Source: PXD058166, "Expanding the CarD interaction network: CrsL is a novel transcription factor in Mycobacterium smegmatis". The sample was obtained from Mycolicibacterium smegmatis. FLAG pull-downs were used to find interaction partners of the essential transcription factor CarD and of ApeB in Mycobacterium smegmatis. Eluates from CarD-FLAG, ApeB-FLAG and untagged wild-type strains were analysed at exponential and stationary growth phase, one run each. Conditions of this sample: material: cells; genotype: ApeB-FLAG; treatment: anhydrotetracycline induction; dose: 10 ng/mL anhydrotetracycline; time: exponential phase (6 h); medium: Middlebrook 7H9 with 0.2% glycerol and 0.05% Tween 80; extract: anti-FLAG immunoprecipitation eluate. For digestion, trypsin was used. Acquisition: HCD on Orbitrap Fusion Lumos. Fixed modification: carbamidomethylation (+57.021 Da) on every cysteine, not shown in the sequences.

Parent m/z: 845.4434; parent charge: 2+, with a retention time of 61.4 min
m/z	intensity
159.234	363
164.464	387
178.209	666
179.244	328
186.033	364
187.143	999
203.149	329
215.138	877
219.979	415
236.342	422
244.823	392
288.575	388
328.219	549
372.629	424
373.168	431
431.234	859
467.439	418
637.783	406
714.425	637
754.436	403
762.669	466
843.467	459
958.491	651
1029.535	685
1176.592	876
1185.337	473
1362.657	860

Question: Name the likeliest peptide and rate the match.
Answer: TLLGEFADEGLLAGQR
Confidence in the match: very strong

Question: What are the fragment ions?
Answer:
187.143 a2
215.138 b2
328.219 b3
431.234 y4
714.425 y7
843.467 y8
958.491 y9
1029.535 y10
1176.592 y11
1362.657 y13

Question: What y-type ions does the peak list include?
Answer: y4, y7, y8, y9, y10, y11 and y13.

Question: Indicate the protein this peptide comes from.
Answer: NAD dependent epimerase/dehydratase (MSMEI_4183, I7FGV5), residues 256 to 271.

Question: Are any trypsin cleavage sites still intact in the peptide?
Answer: Missed sites: 0.